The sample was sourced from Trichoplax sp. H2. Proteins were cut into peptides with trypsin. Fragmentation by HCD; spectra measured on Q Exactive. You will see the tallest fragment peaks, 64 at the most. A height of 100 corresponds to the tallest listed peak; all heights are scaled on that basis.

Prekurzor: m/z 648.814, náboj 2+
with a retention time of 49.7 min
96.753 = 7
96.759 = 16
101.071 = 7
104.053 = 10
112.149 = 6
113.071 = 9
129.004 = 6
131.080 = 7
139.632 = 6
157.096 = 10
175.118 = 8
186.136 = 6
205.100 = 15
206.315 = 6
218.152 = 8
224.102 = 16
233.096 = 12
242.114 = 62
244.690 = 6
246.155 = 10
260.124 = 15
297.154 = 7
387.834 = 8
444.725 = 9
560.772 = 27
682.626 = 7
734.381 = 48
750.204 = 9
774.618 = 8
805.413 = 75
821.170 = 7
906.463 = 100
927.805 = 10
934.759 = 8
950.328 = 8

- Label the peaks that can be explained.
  [(104.05, "M immonium"), (131.08, "a2"), (175.12, "y1"), (205.10, "internal TM-CO"), (233.10, "internal TM"), (242.11, "b3-H2O"), (246.16, "y2"), (260.12, "b3"), (444.73, "y9-H2O++"), (560.77, "y11-H2O++"), (734.38, "y7"), (805.41, "y8"), (906.46, "y9")]

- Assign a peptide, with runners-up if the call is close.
  ASTMTASNSTVAR (almost certain)

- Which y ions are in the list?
  y1, y2, y7, y8 and y9.